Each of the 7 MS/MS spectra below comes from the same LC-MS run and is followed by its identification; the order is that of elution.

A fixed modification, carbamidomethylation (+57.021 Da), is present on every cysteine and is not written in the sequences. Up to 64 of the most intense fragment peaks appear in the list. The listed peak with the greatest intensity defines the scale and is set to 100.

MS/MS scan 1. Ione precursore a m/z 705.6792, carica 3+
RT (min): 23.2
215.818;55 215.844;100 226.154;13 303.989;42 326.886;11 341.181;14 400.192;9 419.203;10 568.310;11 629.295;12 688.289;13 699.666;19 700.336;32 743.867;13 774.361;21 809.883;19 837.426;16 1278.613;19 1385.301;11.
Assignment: KPDGVAPATPNTEHAGQPGDR (strong)
Ion assignments:
226.15: b2
341.18: b3
419.20: y8++
568.31: b6
629.30: y6
699.67: p-H2O+++
700.34: y7
743.87: b15++
774.36: y15++
809.88: y16++
1278.61: b13

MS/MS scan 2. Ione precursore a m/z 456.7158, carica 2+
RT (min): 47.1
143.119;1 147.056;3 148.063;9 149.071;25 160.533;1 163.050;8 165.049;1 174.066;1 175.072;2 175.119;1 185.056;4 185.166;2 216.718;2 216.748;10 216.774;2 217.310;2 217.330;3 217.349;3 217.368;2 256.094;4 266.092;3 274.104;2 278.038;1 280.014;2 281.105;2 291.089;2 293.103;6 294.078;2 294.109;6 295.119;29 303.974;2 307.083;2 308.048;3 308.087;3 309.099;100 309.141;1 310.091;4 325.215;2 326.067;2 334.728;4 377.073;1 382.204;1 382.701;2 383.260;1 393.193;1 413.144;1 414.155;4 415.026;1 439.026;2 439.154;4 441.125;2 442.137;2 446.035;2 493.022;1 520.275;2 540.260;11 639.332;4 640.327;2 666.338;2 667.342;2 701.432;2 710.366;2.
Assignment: DSAVFSMR (strong)
Ion assignments:
175.07: a2
175.12: y1
185.06: b2-H2O
256.09: b3-H2O
274.10: b3
393.19: y3
540.26: y4
639.33: y5
710.37: y6

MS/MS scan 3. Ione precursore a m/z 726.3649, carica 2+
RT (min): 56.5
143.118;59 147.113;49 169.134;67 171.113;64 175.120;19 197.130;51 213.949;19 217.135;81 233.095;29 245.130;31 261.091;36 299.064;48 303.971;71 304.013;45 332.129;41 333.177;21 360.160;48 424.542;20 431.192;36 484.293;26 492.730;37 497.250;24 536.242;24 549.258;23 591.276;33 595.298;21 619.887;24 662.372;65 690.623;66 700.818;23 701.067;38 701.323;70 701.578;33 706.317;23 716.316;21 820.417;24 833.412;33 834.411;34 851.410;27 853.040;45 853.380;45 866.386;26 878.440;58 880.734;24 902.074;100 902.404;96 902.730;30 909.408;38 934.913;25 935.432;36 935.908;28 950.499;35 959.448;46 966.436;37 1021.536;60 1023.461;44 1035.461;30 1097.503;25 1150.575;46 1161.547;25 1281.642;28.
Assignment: AVMEAVQQGDYLK (very strong)
Ion assignments:
143.12: a2
147.11: y1
171.11: b2
431.19: b4
595.30: y5
833.41: y7-H2O
834.41: y7-NH3
851.41: y7
950.50: y8
1021.54: y9
1150.58: y10

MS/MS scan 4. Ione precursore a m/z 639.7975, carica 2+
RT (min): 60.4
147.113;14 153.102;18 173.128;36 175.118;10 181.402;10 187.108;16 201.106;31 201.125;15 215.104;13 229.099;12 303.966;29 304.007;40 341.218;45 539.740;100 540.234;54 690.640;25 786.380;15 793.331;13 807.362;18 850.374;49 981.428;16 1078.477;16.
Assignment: SLPMGPSEWM(ox)K (strong)
Ion assignments:
147.11: y1
173.13: a2
201.13: b2
539.74: y9++
786.38: y7-CH4SO
850.37: y7
981.43: y8
1078.48: y9

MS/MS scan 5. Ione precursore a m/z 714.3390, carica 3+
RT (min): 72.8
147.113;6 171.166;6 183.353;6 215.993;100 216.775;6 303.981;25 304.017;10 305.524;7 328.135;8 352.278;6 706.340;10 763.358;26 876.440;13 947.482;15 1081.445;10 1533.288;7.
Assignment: SFCSM(ox)AGPNLIAIGSSDAAQK (strong)
Ion assignments:
147.11: y1
706.34: y7
763.36: y8
876.44: y9
947.48: y10
1081.45: b10

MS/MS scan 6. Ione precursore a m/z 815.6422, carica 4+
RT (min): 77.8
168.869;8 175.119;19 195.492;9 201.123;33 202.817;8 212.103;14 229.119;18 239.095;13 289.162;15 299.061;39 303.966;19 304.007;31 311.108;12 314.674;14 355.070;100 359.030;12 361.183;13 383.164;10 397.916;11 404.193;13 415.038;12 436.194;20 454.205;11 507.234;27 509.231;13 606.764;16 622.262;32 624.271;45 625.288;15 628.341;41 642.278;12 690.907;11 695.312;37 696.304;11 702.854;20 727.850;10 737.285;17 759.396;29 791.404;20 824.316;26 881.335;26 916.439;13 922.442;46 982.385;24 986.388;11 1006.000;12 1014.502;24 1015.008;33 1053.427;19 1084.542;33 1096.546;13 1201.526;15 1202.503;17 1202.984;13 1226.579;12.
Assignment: IYNLSQHLDPHLSPESPVYM(ox)GGLAGYDNR (strong)
Ion assignments:
175.12: y1
289.16: y2
404.19: y3
624.27: y5
695.31: y6
916.44: b16++
922.44: y9
1006.00: b18-NH3++
1014.50: b18++
1015.01: b18++ 13C
1084.54: b9
1226.58: b22++

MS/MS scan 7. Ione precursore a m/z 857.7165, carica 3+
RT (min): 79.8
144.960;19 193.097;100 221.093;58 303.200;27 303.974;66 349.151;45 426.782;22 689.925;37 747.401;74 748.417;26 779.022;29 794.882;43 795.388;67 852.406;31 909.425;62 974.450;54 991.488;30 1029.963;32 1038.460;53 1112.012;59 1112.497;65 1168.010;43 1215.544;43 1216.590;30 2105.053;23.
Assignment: GYQFEEDNPYLSHEDPFAEGVK (strong)
Ion assignments:
193.10: a2
221.09: b2
303.20: y3
349.15: b3
747.40: y7
794.88: y14++
795.39: y14++ 13C
909.43: y16++
974.45: y9-NH3
991.49: y9
1029.96: y18-NH3++
1038.46: y18++
1112.01: y19++
1215.54: y11

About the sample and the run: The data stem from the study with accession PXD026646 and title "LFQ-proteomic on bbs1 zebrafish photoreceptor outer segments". Sample species: Danio rerio. Recorded for this sample: material: photoreceptor outer segments (retina); genotype: bbs1 knockout; time: adult, 5 months; extract: sucrose gradient enriched outer segments. The digest was prepared with trypsin. Measured on Q Exactive HF (HCD).